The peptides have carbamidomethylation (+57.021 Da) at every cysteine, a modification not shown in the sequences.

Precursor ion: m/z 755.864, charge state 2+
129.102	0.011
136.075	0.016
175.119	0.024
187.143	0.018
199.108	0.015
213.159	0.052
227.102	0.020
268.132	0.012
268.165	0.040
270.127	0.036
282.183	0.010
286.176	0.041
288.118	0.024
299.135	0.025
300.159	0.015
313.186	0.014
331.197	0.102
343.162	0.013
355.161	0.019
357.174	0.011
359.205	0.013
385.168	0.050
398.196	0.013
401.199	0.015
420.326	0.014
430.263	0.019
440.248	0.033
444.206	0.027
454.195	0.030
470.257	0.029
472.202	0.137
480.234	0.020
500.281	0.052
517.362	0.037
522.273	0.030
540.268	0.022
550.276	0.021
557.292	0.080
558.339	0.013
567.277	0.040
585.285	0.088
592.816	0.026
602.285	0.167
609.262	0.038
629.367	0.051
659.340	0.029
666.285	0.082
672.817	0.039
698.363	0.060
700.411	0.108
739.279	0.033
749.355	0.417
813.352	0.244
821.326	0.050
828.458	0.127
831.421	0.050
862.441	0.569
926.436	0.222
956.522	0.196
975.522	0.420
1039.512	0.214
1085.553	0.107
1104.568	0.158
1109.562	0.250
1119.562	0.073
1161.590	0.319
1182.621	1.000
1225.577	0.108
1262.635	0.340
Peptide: SPTGEIIFGGETM[Oxidation]R
ID confidence: 99%
Calculated mass: 1509.7133 Da | Backbone bonds with an ion: 8 of 13 | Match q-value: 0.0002 | Protein: Photosystem II CP43 reaction center protein (psbC, P10898) | Species: Chlamydomonas reinhardtii | Precursor neutral mass: 1509.713 Da | Residues the ladder does not order: S1-T3, G10-M13
Fragment annotation:
* 175.119 = y1
* 268.132 = b3-H2O
* 343.162 = b4
* 359.205 = y3-CH4SO
* 444.206 = a5
* 454.195 = b5-H2O
* 472.202 = b5
* 557.292 = a6
* 567.277 = b6-H2O
* 585.285 = b6
* 602.285 = y6-CH4SO
* 609.262 = y5
* 666.285 = y6
* 698.363 = b7
* 749.355 = y7-CH4SO
* 813.352 = y7
* 862.441 = y8-CH4SO
* 926.436 = y8
* 975.522 = y9-CH4SO
* 1039.512 = y9
* 1104.568 = y10-CH4SO
* 1161.590 = y11-CH4SO
* 1225.577 = y11
* 1262.635 = y12-CH4SO
Probably co-isolated: LVIPEQQAALQAAR (2+), giving b2 213.159, y6 629.367, y7 700.411, y9 956.522, y11 1182.621

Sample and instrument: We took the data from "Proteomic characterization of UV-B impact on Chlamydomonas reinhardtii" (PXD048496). The biological source of the sample is Chlamydomonas reinhardtii. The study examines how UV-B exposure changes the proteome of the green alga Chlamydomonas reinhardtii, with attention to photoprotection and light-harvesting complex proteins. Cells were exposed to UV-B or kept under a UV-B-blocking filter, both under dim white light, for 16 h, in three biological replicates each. Sample details: material: cells, membrane-enriched pellet; treatment: UV-B; time: 16 h; medium: High Salt Medium. The proteins had been digested by trypsin. MS/MS acquired on Q Exactive HF.